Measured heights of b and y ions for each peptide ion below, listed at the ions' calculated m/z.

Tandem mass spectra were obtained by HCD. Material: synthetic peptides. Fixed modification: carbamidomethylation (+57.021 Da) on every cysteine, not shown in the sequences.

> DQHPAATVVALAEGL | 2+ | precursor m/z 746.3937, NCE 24
132.102 10 y1
189.123 13 y2
244.093 1 b2
318.166 25 y3
381.152 5 b3
389.203 32 y4
410.701 2 b8++
460.235 19 b9++
495.754 93 b10++
502.287 15 y5
549.242 2 b5
552.296 100 b11++
573.324 13 y6
587.814 95 b12++
620.279 4 b6
652.336 35 b13++
672.393 5 y7
680.846 27 b14++
721.326 4 b7
820.395 14 b8
919.463 33 b9
990.500 62 b10
1103.584 51 b11
1174.621 39 b12
1303.664 4 b13
1360.686 2 b14

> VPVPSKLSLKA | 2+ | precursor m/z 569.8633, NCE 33
197.128 86 b2
218.150 10 y2
296.197 21 b3
331.234 1 y3
418.266 4 y4
422.269 40 y8++
471.803 7 y9++
520.329 25 y10++
525.340 6 b10++
531.350 3 y5
608.377 6 b6
659.445 2 y6
746.477 4 y7
843.530 100 y8
921.577 3 b9
942.598 16 y9
1039.651 7 y10

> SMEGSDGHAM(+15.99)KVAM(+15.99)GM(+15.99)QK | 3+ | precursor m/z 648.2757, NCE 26
219.080 30 b2
348.122 8 b3
571.772 3 y10++
574.229 2 b11++
623.763 5 b12++
626.264 3 y5
659.282 2 b13++
668.812 10 y12++
697.301 7 y6
726.326 6 y13++
769.842 10 y14++
796.369 2 y7
798.352 60 y15++
862.874 100 y16++

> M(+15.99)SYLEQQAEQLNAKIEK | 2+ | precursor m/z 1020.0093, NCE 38
147.113 13 y1
235.075 76 b2
276.155 12 y2
389.239 12 y3
398.138 100 b3
511.222 7 b4
517.334 19 y4
588.372 12 y5
702.414 17 y6
815.499 8 y7
943.557 4 y8
1143.637 8 y10
1271.695 5 y11
1528.797 4 y13

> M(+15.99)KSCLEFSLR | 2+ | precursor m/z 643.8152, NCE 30
175.119 14 y1
276.138 25 b2
288.203 3 y2
363.170 7 b3
375.235 9 y3
522.303 16 y4
523.200 2 b4
570.298 13 y9++
636.284 3 b5
651.346 19 y5
764.430 13 y6
924.461 32 y7
1011.493 100 y8
1139.588 7 y9